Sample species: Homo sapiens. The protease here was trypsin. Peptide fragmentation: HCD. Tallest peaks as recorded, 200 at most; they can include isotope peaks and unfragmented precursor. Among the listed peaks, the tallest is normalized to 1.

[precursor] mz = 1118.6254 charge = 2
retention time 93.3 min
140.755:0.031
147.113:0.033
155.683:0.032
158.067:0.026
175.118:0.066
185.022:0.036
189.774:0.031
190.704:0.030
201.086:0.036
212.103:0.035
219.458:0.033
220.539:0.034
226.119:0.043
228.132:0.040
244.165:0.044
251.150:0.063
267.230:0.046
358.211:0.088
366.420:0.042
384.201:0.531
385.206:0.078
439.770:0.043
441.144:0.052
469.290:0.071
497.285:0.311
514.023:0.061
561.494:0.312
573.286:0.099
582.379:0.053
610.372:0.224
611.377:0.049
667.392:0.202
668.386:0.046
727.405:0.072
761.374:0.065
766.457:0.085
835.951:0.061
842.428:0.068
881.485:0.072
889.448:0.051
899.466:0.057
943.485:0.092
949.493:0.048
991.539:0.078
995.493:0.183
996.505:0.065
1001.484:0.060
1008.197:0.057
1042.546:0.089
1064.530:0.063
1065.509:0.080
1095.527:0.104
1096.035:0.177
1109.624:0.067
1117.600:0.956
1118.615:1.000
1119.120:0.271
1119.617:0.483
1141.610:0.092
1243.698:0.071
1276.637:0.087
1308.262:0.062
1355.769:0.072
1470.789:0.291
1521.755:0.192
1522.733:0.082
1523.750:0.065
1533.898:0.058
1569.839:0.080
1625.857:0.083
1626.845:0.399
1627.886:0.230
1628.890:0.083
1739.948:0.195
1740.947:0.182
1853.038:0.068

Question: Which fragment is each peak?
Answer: 1118.615 [precursor(2+)], 384.201 [b3], 1119.617 [precursor(2+) 13C2], 1626.845 [y17], 497.285 [b4], 1470.789 [y15], 1119.120 [precursor(2+) 13C], 610.372 [b5], 667.392 [b6], 1739.948 [y18], 1740.947 [y18 13C], 1141.610 [y12], 943.485 [y10], 1042.546 [y11], 358.211 [y3], 766.457 [b7], 1569.839 [y16], 385.206 [internal LGVD], 881.485 [b8], 727.405 [y8], 1355.769 [y14], 469.290 [a4], 1853.038 [y19], 842.428 [y9], 1109.624 [precursor-18(2+)], 251.150 [internal HL], 611.377 [b5 13C], 244.165 [y2], 228.132 [internal LN], 212.103 [internal NP], 147.113 [y1]

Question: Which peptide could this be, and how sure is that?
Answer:
1. VFHLLGVDTLVVTN[Deamidated]AAGGLNPK (prob. 99%)

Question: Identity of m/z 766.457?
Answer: The peak at m/z 766.457 is assigned to b7, which represents the first 7 residues (VFHLLGV), charge 1+.

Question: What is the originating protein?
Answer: Purine nucleoside phosphorylase (PNP, P00491), residues 102 to 123.

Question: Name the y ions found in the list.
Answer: y1, y2, y3, y8, y9, y10, y11, y12, y14, y15, y16, y17, y18 and y19.

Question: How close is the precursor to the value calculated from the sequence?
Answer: The deviation from the calculated m/z of 1118.6204 is +4.4 ppm.